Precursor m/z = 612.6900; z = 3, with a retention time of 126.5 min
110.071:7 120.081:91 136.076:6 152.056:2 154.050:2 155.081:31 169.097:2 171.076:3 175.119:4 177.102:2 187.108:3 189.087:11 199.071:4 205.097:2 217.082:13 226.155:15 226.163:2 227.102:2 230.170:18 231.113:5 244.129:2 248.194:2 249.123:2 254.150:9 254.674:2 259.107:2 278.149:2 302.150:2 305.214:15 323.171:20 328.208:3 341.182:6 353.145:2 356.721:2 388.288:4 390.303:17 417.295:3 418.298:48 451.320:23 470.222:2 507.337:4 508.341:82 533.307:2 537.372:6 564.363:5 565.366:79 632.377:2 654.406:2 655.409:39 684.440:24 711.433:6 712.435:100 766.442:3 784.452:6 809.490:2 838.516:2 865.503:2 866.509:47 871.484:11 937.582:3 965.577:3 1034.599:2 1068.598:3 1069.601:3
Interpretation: (tmtpro)-IFFPGVSEFGK(tmtpro) - very strong, 99%
Precursor mass error: +0.2 ppm
Intensity explained: 84%
Residues the ladder does not order: none
Annotation:
* 120.081 = Imm-F
* 155.081 = internal-PG
* 169.097 = internal-VS-H2O
* 177.102 = internal-FG-CO
* 187.108 = internal-VS
* 189.087 = internal-SE-CO
* 199.071 = internal-SE-H2O
* 205.097 = internal-FG
* 217.082 = internal-SE
* 226.163 = y1^2
* 244.129 = internal-GVS
* 254.150 = internal-PGV
* 254.674 = y2^2
* 302.150 = internal-FPG
* 305.214 = intact tag
* 328.208 = y3^2
* 341.182 = internal-PGVS
* 390.303 = a1
* 418.298 = b1
* 451.320 = y1
* 470.222 = internal-PGVSE
* 508.341 = y2
* 537.372 = a2
* 565.366 = b2
* 655.409 = y3
* 684.440 = a3
* 712.435 = b3
* 766.442 = y4-H2O
* 784.452 = y4
* 809.490 = b4
* 838.516 = a5
* 866.509 = b5
* 871.484 = y5
* 937.582 = a6
* 965.577 = b6
* 1034.599 = b7-H2O

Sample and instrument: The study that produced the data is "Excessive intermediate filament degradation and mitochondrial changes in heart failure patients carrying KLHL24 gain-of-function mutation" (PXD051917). The biological source of the sample is Homo sapiens. The peptides result from digestion with trypsin. Spectra from Orbitrap Exploris 480, fragmentation method HCD.